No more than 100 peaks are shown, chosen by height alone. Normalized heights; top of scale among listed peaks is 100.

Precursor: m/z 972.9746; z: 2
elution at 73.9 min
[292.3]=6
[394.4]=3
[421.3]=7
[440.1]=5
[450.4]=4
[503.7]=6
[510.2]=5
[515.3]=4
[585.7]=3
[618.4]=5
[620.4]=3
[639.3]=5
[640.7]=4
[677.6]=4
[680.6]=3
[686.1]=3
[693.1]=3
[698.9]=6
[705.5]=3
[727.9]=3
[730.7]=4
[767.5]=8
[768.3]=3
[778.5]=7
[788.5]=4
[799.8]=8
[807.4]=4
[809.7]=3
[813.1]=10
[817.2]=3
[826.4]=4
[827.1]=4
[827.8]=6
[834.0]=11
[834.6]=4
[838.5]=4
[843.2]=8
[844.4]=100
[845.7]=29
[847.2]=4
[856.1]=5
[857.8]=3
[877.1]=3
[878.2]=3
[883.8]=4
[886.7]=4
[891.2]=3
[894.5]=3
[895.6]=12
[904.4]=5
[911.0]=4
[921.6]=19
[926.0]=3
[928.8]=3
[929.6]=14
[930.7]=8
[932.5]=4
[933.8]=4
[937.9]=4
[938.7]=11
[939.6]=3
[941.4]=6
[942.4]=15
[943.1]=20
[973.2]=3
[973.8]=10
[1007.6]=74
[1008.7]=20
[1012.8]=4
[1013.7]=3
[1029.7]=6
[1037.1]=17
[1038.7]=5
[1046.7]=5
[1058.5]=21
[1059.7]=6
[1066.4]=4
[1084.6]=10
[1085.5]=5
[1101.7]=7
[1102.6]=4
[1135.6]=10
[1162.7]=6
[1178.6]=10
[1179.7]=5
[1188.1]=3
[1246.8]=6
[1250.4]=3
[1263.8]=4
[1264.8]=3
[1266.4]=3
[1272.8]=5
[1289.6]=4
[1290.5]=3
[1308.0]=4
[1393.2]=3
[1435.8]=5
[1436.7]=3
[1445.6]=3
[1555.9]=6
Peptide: FAQYEQK(carb)YPEDAATLK (confidence 90%)
Modified residues: carbamylation on K7 | Explained intensity: 39% | Bonds covered: 6 of 15 | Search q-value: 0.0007 | Measured neutral mass: 1943.935 Da | Order not shown by the fragments: F1-Y4, P9-E10, D11-K16
Peak annotations:
mz,ion
844.4,y8+
1007.6,y9+
1008.7,y9+ M+1
921.6,b7-NH3+
938.7,b7+
1084.6,b8-NH3+
1178.6,y10+
767.5,b6+
1101.7,b8+
510.2,b4+
1435.8,y12+
618.4,y6+
1085.5,b8-NH3+ M+1
639.3,b5+
1179.7,y10+ M+1
1102.6,b8+ M+1
768.3,b6+ M+1
1436.7,y12+ M+1
939.6,b7+ M+1

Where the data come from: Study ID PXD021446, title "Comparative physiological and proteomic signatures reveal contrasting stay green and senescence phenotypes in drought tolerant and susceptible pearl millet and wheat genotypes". Species in the dataset: Triticum aestivum and [Pennisetum] glaucum subsp. monodii. Digested with trypsin. Spectra from LTQ Orbitrap Elite, fragmentation method CID. Fragment masses are of low resolution, good to about 0.5 m/z.